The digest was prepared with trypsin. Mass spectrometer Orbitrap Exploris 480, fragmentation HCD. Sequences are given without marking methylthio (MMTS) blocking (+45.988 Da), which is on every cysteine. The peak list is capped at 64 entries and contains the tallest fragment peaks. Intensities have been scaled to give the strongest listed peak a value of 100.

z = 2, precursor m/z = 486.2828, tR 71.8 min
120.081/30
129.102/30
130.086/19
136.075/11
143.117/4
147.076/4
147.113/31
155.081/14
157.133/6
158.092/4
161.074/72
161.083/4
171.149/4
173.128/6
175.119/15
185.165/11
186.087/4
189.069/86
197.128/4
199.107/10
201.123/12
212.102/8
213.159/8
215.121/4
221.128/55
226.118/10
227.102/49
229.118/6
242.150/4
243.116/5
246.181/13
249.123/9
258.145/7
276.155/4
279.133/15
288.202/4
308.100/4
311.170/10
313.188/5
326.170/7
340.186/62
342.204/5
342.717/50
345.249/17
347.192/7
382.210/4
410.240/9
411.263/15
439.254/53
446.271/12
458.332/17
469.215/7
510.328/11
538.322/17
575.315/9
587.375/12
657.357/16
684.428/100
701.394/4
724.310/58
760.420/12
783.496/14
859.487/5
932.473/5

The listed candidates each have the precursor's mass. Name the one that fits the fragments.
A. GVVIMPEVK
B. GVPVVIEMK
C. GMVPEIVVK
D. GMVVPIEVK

Answer: C
Per candidate, the matched b and y ions number 2 for A, 1 for B, 9 for C and 6 for D.

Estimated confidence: 0.99
Ion assignments: y1 at 147.11 | y2 at 246.18 | y3 at 345.25 | y4 at 458.33 | y5 at 587.38 | y6 at 684.43 | y6^2 at 342.72 | y7 at 783.50 | b2 at 189.07 | y1-18 at 129.10 | y1-17 at 130.09 | a2 at 161.07 | int. VPE at 326.17 | int. PEI at 340.19 | int. EIV at 342.20 | int. VPEI at 439.25 | int. PEIVV at 538.32